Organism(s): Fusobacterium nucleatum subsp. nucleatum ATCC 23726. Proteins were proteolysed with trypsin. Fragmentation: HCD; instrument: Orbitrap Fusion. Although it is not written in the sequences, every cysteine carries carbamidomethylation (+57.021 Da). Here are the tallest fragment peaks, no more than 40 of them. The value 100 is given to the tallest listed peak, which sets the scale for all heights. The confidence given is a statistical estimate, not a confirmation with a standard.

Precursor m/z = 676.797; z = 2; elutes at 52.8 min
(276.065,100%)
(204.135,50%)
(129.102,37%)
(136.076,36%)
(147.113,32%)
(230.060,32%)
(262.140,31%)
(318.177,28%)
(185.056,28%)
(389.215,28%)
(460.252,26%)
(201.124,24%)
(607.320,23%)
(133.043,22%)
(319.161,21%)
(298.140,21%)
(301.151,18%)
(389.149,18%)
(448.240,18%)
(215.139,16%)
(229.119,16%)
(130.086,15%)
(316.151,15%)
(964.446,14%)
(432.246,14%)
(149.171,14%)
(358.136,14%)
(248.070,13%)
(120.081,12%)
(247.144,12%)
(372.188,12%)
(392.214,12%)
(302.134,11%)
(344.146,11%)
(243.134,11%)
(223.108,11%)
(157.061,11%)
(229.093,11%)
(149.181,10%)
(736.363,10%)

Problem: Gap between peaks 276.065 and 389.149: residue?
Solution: Taking the difference yields 113.084, in agreement with leucine or isoleucine (L/I), residue mass 113.084.

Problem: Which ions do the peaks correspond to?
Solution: 147.113 is y1, 204.135 is y2, 318.177 is y3, 389.215 is y4, 460.252 is y5, 607.320 is y6, 736.363 is y7, 964.446 is y9, 276.065 is b2, 389.149 is b3, 129.102 is y1-18, 130.086 is y1-17, 301.151 is y3-17, 372.188 is y4-17, 133.043 is a1, 248.070 is a2, 201.124 is internal DI-28, 229.093 is internal NN, 229.119 is internal DI, 358.136 is internal NNE, 120.081 is imm(F)

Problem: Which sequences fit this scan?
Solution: CDINNEFAANGK (99%)

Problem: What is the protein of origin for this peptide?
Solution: 3-hydroxyacyl-CoA dehydrogenase, NAD binding domain protein (hbd, D5RAC0), residues 30 to 41.

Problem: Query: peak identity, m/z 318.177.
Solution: Peak m/z 318.177 -> y3: the last 3 residues (NGK), charge 1+.

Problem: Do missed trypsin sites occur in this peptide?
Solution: No missed sites.